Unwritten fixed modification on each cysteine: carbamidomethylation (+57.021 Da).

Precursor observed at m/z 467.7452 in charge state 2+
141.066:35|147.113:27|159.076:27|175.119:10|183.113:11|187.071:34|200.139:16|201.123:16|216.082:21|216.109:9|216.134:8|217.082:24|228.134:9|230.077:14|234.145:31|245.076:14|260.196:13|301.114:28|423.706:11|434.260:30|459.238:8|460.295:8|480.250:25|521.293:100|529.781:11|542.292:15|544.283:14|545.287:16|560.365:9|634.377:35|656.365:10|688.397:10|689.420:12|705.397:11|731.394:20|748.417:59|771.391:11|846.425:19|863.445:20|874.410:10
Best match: AN(+0.98)NLSSLSK (secure, 99%)
Modifications: deamidation on N2
Molecular formula: C38H67N11O16
Calculated mass: 933.4767 Da
Precursor error: -0.9 ppm
Intensity explained: 62%
Bond coverage: 7 of 8
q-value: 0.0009
Source protein: Vesicle-trafficking protein SEC22b (SEC22B, F1MLE8)
Position in protein: 170-178
Taxon: Bos taurus
Precursor neutral mass: 933.476 Da
Fragment matches:
141.066:35 [?]|147.113:27 [y1]|159.076:27 [a2]|175.119:10 [?]|183.113:11 [int LS-H2O]|187.071:34 [b2]|200.139:16 [int NL-CO]|201.123:16 [int LS]|216.082:21 [?]|216.109:9 [?]|216.134:8 [y2-H2O]|217.082:24 [?]|228.134:9 [int NL]|230.077:14 [int N(+0.98)N]|234.145:31 [y2]|245.076:14 [?]|260.196:13 [?]|301.114:28 [b3]|423.706:11 [?]|434.260:30 [y4]|459.238:8 [?]|460.295:8 [?]|480.250:25 [?]|521.293:100 [y5]|529.781:11 [?]|542.292:15 [?]|544.283:14 [?]|545.287:16 [?]|560.365:9 [?]|634.377:35 [y6]|656.365:10 [?]|688.397:10 [?]|689.420:12 [?]|705.397:11 [?]|731.394:20 [y7-NH3]|748.417:59 [y7]|771.391:11 [?]|846.425:19 [y8-NH3]|863.445:20 [y8]|874.410:10 [?]

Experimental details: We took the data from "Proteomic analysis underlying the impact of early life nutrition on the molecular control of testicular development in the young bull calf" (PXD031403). Biological source: Bos taurus. Recorded for this sample: material: testes parenchyma. Proteins were digested with trypsin. MS/MS on Q Exactive, fragmentation by HCD.